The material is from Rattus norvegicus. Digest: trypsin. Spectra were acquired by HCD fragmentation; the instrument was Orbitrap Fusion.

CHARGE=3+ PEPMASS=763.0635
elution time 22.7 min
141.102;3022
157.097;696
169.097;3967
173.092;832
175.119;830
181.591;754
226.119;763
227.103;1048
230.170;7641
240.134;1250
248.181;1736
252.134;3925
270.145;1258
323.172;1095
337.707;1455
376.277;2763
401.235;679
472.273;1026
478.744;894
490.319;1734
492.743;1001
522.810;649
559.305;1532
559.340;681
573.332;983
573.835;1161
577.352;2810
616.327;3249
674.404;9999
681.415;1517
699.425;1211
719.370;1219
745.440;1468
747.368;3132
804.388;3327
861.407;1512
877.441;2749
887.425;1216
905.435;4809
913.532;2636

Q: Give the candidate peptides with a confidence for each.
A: (+229.16)-GNASGMGTPATAEPAAPSNK(+229.16)
Est. probability: 0.99

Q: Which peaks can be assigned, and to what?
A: 141.10 (int(PA-CO)), 169.10 (int(PA)), 173.09 (int(AT)), 227.10 (int(EP)), 230.17 (cleaved tag), 240.13 (int(PAA)), 252.13 (int(TPA-H2O)), 270.15 (int(TPA)), 337.71 (y4(2+)), 376.28 (y1), 401.24 (b2), 472.27 (b3), 490.32 (y2), 559.31 (b4), 559.34 (y3-H2O), 577.35 (y3), 616.33 (b5), 674.40 (y4), 719.37 (a6), 745.44 (y5), 747.37 (b6), 804.39 (b7), 877.44 (a8), 887.43 (b8-H2O), 905.44 (b8), 913.53 (y7)